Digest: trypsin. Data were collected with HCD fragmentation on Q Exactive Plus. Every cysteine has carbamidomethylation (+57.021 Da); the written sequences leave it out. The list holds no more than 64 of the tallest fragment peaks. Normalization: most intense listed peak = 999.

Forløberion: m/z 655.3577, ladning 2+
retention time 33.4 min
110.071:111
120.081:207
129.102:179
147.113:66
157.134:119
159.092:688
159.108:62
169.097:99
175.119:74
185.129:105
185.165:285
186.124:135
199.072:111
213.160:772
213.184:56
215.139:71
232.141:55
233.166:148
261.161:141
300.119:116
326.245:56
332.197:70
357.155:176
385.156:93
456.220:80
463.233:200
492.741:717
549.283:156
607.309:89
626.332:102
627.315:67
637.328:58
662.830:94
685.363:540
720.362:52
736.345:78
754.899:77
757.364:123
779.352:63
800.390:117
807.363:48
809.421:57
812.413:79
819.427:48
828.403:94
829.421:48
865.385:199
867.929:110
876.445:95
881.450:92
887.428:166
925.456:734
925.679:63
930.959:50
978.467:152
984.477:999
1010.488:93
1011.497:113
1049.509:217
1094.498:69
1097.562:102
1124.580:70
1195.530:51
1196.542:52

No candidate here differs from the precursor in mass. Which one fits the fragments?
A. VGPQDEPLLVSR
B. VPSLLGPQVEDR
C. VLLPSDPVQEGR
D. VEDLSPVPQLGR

It's C: VLLPSDPVQEGR.

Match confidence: very high, 99%
Peak labels: y1+ 175.12, y2+ 232.14, y6+ 685.36, y7+ 800.39, y8+ 887.43, y9+ 984.48, y9++ 492.74, y10+ 1097.56, y10++ 549.28, b2+ 213.16, b3+ 326.25, a2+ 185.17, internal PSD 300.12